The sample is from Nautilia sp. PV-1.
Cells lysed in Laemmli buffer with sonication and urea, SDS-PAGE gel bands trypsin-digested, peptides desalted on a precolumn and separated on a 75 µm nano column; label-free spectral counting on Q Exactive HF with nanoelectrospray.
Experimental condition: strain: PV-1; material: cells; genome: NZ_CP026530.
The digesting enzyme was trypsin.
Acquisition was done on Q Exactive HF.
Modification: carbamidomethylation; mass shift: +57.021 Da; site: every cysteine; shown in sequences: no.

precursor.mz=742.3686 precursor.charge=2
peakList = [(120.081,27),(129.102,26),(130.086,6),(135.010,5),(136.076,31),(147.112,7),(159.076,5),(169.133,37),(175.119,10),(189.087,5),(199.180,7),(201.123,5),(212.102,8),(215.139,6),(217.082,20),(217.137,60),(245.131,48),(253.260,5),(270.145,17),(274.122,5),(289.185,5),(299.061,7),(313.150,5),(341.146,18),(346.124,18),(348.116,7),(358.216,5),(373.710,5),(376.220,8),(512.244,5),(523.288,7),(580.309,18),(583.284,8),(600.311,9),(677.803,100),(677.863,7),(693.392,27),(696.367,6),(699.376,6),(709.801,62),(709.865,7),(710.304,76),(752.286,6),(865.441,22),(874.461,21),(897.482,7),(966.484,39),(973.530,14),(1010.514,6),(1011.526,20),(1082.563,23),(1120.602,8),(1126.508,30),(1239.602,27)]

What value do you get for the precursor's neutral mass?
Applying (m/z − 1.00728) × 2 yields 1482.723 Da.

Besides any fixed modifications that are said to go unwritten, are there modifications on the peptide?
None.

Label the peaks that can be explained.
- imm. F, 120.081
- y1-H2O, 129.102
- y1-NH3, 130.086
- y1, 147.112
- y2-NH3, 201.123
- a2, 217.137
- b2, 245.131
- y3, 289.185
- b3, 358.216
- y4, 376.220
- y5, 523.288
- y6, 580.309
- y7, 693.392
- y9, 865.441
- y10, 966.484
- y11, 1126.508
- y12, 1239.602

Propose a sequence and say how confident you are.
LMLCTGDLGFSAAK
Conf.: confident, 99%

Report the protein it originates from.
Serine--tRNA ligase (serS, B9L7B0, Nautilia profundicola), residues 321 to 334.

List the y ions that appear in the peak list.
y1, y3, y4, y5, y6, y7, y9, y10, y11 and y12.

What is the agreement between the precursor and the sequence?
Error in ppm: +1.1 (calculated m/z 742.3678).